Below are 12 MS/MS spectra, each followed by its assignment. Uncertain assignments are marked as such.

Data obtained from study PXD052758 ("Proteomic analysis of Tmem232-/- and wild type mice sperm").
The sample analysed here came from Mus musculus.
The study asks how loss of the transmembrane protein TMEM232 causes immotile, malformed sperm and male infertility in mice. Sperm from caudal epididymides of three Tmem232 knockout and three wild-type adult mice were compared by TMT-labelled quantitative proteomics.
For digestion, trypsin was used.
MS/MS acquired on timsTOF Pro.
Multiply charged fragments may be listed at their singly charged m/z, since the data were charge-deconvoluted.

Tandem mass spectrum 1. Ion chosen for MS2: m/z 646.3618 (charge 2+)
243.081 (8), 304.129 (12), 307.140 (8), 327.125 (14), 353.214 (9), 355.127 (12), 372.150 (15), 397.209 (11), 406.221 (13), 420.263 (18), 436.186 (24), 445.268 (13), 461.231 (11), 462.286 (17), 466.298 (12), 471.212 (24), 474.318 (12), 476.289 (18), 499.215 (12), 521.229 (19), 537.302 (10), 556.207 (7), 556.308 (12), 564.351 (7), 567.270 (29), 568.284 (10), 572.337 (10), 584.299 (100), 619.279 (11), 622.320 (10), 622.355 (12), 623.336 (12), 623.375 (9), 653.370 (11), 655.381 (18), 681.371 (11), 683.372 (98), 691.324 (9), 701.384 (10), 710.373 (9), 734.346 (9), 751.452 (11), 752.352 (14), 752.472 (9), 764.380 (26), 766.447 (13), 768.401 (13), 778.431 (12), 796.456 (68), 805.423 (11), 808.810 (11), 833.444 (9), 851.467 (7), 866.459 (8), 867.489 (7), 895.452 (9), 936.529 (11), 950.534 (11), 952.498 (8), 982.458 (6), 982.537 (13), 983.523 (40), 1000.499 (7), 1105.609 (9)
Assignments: -
Top hit: unidentified
Precursor neutral mass: 1290.709 Da

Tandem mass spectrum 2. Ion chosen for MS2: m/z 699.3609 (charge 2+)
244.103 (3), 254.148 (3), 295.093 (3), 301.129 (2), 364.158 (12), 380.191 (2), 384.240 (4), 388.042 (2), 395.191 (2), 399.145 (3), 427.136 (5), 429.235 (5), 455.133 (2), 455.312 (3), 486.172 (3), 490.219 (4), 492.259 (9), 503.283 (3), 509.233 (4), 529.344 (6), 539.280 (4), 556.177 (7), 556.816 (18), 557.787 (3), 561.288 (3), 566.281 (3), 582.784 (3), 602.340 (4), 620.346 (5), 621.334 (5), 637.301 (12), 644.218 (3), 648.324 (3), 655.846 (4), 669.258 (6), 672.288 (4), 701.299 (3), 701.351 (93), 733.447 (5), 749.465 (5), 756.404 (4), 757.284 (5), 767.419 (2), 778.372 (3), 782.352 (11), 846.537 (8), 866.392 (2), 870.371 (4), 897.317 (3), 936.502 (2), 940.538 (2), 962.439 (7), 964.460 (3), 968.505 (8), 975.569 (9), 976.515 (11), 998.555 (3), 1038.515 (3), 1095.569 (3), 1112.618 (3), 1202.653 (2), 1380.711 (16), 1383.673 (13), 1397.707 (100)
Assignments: -
Top hit: none found
Precursor neutral mass: 1396.707 Da

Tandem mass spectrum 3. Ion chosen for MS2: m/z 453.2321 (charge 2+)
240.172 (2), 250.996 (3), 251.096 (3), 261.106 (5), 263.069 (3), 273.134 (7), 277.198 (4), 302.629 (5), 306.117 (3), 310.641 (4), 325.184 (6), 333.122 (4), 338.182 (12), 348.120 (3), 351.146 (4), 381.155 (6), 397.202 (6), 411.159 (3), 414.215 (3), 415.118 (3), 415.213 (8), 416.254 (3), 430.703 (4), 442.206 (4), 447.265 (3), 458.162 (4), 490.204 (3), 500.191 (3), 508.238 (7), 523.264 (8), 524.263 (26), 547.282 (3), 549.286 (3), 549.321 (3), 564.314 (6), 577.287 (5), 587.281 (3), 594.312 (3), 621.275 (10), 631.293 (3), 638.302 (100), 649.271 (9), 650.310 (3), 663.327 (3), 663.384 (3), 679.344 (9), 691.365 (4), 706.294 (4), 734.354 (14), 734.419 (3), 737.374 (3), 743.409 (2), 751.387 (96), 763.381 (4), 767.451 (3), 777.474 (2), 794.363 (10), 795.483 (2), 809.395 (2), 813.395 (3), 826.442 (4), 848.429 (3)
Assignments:
* 338.182 = y2 +YR
* 524.263 = y3 +W
* 638.302 = y4 +N
* 751.387 = y5 +L
* 848.429 = y6 +P
* 621.275 = y4-NH3
* 734.354 = y5-NH3
* 240.172 = a3
* 325.184 = internal-PLN
* 414.215 = internal-LNW
Top hit: GPLNWYR (very likely)
Bond coverage: 5 of 6
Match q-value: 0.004
Precursor neutral mass: 904.450 Da

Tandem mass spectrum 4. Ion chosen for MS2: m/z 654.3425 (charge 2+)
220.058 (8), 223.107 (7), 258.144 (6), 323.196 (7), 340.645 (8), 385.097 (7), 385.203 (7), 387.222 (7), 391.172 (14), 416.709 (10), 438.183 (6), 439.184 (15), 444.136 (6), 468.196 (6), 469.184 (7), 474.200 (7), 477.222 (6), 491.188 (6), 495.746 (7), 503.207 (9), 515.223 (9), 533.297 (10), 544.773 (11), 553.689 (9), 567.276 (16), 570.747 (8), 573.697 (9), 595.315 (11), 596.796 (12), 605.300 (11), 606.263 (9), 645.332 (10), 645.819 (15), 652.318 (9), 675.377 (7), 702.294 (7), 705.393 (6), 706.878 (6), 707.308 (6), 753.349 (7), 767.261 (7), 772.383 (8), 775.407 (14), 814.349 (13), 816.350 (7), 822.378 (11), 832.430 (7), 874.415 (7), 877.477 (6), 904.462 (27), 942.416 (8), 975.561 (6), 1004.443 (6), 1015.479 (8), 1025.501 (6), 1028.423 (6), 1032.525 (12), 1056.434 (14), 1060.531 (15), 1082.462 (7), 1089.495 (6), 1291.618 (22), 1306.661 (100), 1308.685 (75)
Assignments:
* 775.407 = y7
* 904.462 = y8 +E
* 1032.525 = y9 +Q
* 832.430 = b7
* 416.709 = b7++
* 1060.531 = b9 +EV
* 1015.479 = y9-NH3
* 645.332 = parent-H2O++
Top hit: KFQEAVEEVTK (likely)
Precursor neutral mass: 1306.670 Da

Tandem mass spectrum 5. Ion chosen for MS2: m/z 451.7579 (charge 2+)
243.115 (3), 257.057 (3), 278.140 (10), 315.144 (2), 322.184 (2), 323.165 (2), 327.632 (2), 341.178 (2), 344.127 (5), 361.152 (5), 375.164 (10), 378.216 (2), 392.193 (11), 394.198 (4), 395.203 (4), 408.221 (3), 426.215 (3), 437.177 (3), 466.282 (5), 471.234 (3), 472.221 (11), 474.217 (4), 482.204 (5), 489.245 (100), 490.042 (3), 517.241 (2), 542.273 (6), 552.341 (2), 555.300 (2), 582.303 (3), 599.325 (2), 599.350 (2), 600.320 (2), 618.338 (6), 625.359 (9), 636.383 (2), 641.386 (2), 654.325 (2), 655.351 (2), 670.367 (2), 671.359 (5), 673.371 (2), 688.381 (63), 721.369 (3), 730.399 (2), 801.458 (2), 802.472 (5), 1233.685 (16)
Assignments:
* 392.193 = y3 +NMK
* 489.245 = y4 +P
* 688.381 = y6 +AK
* 801.458 = y7 +L
* 625.359 = b6
* 375.164 = y3-NH3
* 471.234 = y4-H2O
* 472.221 = y4-NH3
Top hit: TLAKPNMK (very likely)
Bond coverage: 5 of 7
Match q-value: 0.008
Precursor neutral mass: 901.501 Da

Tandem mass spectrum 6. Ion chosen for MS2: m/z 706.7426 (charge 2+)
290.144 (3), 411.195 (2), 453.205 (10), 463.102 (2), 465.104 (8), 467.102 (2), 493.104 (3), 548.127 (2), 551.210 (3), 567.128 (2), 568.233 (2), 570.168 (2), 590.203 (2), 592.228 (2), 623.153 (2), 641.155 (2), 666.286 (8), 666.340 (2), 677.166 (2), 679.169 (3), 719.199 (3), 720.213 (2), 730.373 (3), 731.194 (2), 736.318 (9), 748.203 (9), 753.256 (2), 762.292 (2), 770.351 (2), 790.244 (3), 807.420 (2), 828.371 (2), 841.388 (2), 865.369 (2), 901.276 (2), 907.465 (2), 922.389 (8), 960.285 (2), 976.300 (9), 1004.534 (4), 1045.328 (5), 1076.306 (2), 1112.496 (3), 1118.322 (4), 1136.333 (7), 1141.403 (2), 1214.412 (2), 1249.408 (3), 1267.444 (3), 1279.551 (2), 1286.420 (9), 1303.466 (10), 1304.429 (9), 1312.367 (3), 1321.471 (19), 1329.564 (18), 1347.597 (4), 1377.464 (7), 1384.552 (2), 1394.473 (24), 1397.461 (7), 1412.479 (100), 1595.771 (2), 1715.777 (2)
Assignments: -
Top hit: none found
Precursor neutral mass: 1411.471 Da

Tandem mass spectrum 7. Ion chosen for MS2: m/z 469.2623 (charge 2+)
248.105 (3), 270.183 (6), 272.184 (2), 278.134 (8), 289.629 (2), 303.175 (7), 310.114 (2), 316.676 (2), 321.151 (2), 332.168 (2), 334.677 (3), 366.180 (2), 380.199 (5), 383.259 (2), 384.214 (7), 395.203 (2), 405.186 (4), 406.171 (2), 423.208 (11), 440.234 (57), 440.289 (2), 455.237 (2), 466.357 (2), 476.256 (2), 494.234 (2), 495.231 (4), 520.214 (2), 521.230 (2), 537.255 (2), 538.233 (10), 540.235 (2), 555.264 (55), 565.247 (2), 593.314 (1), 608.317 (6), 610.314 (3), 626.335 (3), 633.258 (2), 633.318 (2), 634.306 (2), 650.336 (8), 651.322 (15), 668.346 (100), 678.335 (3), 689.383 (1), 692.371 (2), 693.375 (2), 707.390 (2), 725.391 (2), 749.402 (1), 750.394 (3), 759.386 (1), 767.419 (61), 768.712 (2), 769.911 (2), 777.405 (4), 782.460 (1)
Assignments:
* 303.175 = y3 +GAR
* 440.234 = y4 +H
* 555.264 = y5 +D
* 278.134 = y5++
* 668.346 = y6 +L
* 334.677 = y6++
* 767.419 = y7 +V
* 384.214 = y7++
* 270.183 = b3 +GLV
* 383.259 = b4 +L
* 692.371 = b7 +DHG
* 423.208 = y4-NH3
* 537.255 = y5-H2O
* 538.233 = y5-NH3
* 650.336 = y6-H2O
* 651.322 = y6-NH3
* 749.402 = y7-H2O
* 750.394 = y7-NH3
* 310.114 = internal-DHG
Top hit: GLVLDHGAR (very likely)
Bond coverage: 6 of 8
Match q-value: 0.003
Precursor neutral mass: 936.510 Da

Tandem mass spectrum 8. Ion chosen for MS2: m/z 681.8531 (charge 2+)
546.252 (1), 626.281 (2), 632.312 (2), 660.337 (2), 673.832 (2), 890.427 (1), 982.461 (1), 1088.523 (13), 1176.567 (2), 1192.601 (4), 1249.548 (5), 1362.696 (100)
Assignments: -
Top hit: no confident match
Precursor neutral mass: 1361.692 Da

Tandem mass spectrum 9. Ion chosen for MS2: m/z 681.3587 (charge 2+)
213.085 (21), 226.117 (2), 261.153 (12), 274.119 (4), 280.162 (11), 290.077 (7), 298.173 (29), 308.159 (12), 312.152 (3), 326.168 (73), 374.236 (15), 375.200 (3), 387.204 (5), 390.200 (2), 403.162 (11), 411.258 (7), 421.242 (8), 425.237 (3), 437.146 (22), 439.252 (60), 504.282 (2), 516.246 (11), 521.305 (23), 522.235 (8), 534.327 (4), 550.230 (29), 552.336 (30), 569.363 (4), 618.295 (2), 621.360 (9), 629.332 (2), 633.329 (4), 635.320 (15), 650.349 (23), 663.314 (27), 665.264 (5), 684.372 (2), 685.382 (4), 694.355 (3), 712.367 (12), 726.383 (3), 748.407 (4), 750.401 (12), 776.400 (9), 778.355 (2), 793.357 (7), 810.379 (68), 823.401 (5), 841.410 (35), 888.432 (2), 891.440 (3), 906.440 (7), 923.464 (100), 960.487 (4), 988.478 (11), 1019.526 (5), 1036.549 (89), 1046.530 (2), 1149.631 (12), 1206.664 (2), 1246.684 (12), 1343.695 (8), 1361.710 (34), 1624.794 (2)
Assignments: -
Top hit: no confident match
Precursor neutral mass: 1360.703 Da

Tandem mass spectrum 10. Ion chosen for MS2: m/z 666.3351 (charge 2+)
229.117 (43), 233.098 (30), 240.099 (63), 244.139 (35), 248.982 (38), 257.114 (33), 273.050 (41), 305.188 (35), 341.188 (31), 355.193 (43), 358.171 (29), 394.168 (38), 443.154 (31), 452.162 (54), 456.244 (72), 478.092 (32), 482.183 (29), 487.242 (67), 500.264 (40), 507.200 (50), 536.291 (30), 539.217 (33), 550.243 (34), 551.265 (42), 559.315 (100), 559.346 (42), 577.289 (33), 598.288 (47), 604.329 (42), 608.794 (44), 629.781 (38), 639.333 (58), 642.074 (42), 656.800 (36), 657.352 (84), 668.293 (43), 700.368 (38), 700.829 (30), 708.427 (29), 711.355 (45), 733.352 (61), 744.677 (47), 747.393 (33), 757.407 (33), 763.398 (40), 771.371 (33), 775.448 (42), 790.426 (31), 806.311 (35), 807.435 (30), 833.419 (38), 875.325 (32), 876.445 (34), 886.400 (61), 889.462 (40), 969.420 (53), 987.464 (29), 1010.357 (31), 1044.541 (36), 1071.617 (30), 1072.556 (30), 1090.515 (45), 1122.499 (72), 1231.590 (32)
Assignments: -
Top hit: unassigned
Precursor neutral mass: 1330.656 Da

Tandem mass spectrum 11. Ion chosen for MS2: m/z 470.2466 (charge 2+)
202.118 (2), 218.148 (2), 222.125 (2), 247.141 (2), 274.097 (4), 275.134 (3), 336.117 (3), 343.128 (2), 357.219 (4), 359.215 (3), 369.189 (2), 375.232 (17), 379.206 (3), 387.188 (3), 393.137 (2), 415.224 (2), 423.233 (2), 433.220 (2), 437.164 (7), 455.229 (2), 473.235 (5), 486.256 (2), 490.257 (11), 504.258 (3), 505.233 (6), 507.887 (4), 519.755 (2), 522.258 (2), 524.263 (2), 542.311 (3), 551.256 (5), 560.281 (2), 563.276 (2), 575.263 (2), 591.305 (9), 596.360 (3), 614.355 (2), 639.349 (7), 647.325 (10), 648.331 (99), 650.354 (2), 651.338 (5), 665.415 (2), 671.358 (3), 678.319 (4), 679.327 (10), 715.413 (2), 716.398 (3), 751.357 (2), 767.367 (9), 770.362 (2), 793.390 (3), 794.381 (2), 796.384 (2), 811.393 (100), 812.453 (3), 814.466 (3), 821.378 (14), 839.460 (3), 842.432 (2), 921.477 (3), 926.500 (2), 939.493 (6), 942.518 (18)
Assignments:
* 375.232 = y3 +LSR
* 490.257 = y4 +D
* 591.305 = y5 +T
* 648.331 = y6 +G
* 811.393 = y7 +Y
* 357.219 = y3-H2O
* 473.235 = y4-NH3
* 793.390 = y7-H2O
* 275.134 = b2-NH3
* 437.164 = internal-YGTD
Top hit: KYGTDLSR (very likely)
Bond coverage: 5 of 7
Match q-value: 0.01
Precursor neutral mass: 938.479 Da

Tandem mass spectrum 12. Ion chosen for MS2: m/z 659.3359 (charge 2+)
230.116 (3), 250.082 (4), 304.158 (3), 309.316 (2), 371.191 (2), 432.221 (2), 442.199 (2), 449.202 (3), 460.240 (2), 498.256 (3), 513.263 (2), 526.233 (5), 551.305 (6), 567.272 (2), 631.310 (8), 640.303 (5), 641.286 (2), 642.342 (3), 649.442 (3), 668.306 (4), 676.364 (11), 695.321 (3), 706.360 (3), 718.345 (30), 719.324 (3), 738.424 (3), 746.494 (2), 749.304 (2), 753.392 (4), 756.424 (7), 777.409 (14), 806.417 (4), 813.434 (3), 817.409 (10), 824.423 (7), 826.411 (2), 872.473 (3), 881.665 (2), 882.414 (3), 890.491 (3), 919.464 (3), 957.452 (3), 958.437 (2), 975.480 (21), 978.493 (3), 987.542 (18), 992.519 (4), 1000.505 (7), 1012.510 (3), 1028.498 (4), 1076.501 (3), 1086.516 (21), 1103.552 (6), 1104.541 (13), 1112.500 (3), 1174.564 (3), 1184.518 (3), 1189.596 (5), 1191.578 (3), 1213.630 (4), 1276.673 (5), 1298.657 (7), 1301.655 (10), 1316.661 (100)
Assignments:
* 304.158 = y2 +ER
* 432.221 = y3 +Q
* 631.310 = y5 +QA
* 718.345 = y6 +S
* 817.409 = y7 +V
* 975.480 = y9 +GT
* 1103.552 = y10 +Q
* 957.452 = y9-H2O
* 958.437 = y9-NH3
* 1086.516 = y10-NH3
Top hit: TLQGTVSQAQER (very likely)
Bond coverage: 7 of 11
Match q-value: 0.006
Precursor neutral mass: 1316.657 Da